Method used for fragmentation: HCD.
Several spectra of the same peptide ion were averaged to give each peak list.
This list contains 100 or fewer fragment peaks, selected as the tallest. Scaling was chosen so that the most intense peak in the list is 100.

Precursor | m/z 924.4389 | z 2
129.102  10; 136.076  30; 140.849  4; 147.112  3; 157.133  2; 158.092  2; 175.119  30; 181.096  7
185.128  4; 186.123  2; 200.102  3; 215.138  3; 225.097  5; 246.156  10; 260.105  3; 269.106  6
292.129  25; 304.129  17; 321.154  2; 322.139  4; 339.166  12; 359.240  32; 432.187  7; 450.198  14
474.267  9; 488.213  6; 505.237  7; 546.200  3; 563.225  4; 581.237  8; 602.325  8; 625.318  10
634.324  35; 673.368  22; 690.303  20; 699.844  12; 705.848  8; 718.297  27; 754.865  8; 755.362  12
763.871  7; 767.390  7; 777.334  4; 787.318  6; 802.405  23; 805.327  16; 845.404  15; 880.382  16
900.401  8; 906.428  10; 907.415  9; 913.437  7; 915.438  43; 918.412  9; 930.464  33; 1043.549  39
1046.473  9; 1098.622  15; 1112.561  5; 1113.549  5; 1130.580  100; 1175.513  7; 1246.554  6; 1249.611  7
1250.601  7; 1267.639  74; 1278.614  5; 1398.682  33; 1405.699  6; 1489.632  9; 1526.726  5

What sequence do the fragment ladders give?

Precursor: m/z 924.4389; charge: 2+; neutral mass: 1846.863 Da.

Start at 19.018 (water plus a proton) and follow the y series from the C-terminus:
y1 175.119: +156.101 = R
y2 246.156: +71.037 = A
y3 359.240: +113.084 = L/I
y4 474.267: +115.027 = D
y5 602.325: +128.058 = Q
y6 673.368: +71.043 = A
y7 802.405: +129.037 = E
y8 930.464: +128.059 = Q
y9 1043.549: +113.085 = L/I
y10 1130.580: +87.031 = S
y11 1267.639: +137.059 = H
y12 1398.682: +131.043 = M
y13 1526.726: +128.044 = Q
Remaining mass between the last y ion and MH+: 321.14 = a gap of unknown composition

From a start of one proton (1.007), the b ions read from the N-terminal end:
b ion 322.139: +321.132 = a gap of unknown composition
b ion 450.198: +128.059 = Q
b ion 581.237: +131.039 = M
b ion 718.297: +137.060 = H
b ion 805.327: +87.030 = S
b ion 918.412: +113.085 = L/I
b ion 1046.473: +128.061 = Q
b ion 1175.513: +129.040 = E
b ion 1246.554: +71.041 = A
b ion 1489.632: +243.078 = a gap that may be D + Q, or E + N (this step gives no order)
What is left from the last b ion to MH+ less water: 340.23 = a gap of unknown composition

Putting the steps together: [321.132 Da]QMHSLQEAQDLAR. This is not a full sequence. L = Leu or Ile.

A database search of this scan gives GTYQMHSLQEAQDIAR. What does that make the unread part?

321.132 Da is GTY, whose residues add up to 321.132.
Peptide mass: 1846.863 Da (calculated).

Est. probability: 99%
Annotation: y1 = 175.119 | y2 = 246.156 | y3 = 359.240 | y4 = 474.267 | y5 = 602.325 | y6 = 673.368 | y7 = 802.405 | y8 = 930.464 | y9 = 1043.549 | y10 = 1130.580 | y11 = 1267.639 | y11 2+ = 634.324 | y12 = 1398.682 | y12 2+ = 699.844 | y13 = 1526.726 | y13 2+ = 763.871 | y14 2+ = 845.404 | b3 = 322.139 | b4 = 450.198 | b5 = 581.237 | b6 = 718.297 | b7 = 805.327 | b8 = 918.412 | b9 = 1046.473 | b10 = 1175.513 | b11 = 1246.554 | b13 = 1489.632 | y1-NH3 = 158.092 | y8-NH3 = 913.437 | y10-H2O = 1112.561 | y10-NH3 = 1113.549 | y11-NH3 = 1250.601 | y11-H2O 2+ = 625.318 | y13-H2O 2+ = 754.865 | y13-NH3 2+ = 755.362 | b3-H2O = 304.129 | b4-H2O = 432.187 | b5-H2O = 563.225 | b7-H2O = 787.318 | b8-H2O = 900.401 | a6 = 690.303 | a7 = 777.334 | parent-H2O 2+ = 915.438 | internal IA-CO = 157.133 | internal IA = 185.128 | internal AQ = 200.102 | internal HS = 225.097 | internal QM = 260.105 | internal MH = 269.106 | internal YQ = 292.129 | immonium Y = 136.076